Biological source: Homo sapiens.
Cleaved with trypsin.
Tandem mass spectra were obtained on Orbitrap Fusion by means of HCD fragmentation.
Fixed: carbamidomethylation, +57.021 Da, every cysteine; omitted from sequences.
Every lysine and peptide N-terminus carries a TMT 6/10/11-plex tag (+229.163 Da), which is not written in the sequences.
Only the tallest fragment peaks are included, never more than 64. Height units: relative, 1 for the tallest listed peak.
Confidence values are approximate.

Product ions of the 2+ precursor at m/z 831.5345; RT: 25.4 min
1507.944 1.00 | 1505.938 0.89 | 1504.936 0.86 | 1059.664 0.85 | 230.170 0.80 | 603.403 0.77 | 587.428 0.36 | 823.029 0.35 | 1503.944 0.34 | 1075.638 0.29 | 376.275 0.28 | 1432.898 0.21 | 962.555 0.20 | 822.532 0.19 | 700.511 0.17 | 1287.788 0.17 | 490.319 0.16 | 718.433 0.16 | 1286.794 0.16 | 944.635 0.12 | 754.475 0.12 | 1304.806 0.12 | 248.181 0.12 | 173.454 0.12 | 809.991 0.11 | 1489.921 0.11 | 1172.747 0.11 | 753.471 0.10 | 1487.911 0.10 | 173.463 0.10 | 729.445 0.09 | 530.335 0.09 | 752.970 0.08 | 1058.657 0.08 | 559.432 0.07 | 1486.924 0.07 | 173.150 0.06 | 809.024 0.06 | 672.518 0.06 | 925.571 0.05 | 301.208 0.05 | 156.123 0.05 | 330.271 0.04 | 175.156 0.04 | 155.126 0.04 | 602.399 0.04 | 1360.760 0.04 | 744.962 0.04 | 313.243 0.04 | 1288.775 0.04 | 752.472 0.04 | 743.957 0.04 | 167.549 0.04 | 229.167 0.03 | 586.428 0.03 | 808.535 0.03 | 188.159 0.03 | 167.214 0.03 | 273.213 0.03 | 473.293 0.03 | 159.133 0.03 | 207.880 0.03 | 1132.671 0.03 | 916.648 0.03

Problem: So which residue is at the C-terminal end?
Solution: K = lysine.

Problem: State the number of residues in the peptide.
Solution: Its length is 8 residues.

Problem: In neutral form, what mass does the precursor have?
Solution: Mass (neutral) 1661.054 Da, computed as (m/z − 1.00728) × 2.

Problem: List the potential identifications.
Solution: {"KLMLDLNK": "99%"}

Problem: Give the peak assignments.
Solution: b5 = 1059.664; intact tag = 230.170; y3 = 603.403; b1 = 587.428; precursor-H2O++ M+1 = 823.029; y7 = 1075.638; y1 = 376.275; y6 = 962.555; precursor-H2O++ = 822.532; b2 = 700.511; b7 M+1 = 1287.788; y2 = 490.319; y4 = 718.433; b7 = 1286.794; b4 = 944.635; b6 = 1172.747; b5++ = 530.335; a1 = 559.432; a2 = 672.518; y2-NH3 = 473.293; a4 = 916.648